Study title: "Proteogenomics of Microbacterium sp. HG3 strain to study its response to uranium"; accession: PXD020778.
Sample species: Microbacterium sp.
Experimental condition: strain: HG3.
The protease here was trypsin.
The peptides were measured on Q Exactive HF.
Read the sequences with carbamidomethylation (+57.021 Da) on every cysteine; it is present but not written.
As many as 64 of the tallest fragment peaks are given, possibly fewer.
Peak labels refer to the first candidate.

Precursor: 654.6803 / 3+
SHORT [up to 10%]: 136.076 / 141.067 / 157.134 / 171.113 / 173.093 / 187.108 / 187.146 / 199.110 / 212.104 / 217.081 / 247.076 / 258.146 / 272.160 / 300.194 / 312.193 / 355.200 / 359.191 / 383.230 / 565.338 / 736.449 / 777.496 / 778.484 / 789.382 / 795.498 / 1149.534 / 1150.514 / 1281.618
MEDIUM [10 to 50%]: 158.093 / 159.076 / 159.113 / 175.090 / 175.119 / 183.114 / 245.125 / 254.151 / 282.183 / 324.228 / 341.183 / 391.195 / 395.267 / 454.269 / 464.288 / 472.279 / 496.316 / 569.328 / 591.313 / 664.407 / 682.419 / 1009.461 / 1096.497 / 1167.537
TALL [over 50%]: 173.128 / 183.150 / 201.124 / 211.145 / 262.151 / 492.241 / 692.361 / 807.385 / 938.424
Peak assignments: 175.119 y(1)+ +R | 262.151 y(2)+ +S | 391.195 y(3)+ +E | 492.241 y(4)+ +T | 591.313 y(5)+ +V | 692.361 y(6)+ +T | 807.385 y(7)+ +D | 938.424 y(8)+ +M | 1009.461 y(9)+ +A | 1096.497 y(10)+ +S | 1167.537 y(11)+ +A | 201.124 b(2)+ +IS | 300.194 b(3)+ +V | 472.279 b(5)+ +AT | 569.328 b(6)+ +P | 682.419 b(7)+ +L | 795.498 b(8)+ +L | 158.093 y(1)-NH3+ | 245.125 y(2)-NH3+ | 789.382 y(7)-H2O+ | 1149.534 y(11)-H2O+ | 1150.514 y(11)-NH3+ | 183.114 b(2)-H2O+ | 282.183 b(3)-H2O+ | 454.269 b(5)-H2O+ | 664.407 b(7)-H2O+ | 777.496 b(8)-H2O+ | 173.128 a(2)+ | 141.067 AS-H2O internal | 159.076 AS internal | 159.113 SV-CO internal | 171.113 VA internal | 173.093 AT internal | 183.150 PL-CO internal | 187.108 SV internal | 199.110 TP internal | 211.145 PL internal | 217.081 DT internal | 247.076 MD internal | 254.151 VAT-H2O internal | 258.146 SVA internal | 272.160 VAT internal | 312.193 TPL internal | 324.228 PLL internal | 359.191 SVAT internal | 383.230 ATPL internal | 395.267 PLLA internal
Shortlist:
* ISVATPLLASAMDTVTESR - near certain
PTMs: none | Elemental formula: C83H144N22O30S | Precursor mass error: +2.6 ppm | Intensity explained: 92% | Cleavages seen: 16 of 18 | Order not fixed by the main ion series: I1-S2, A4-T5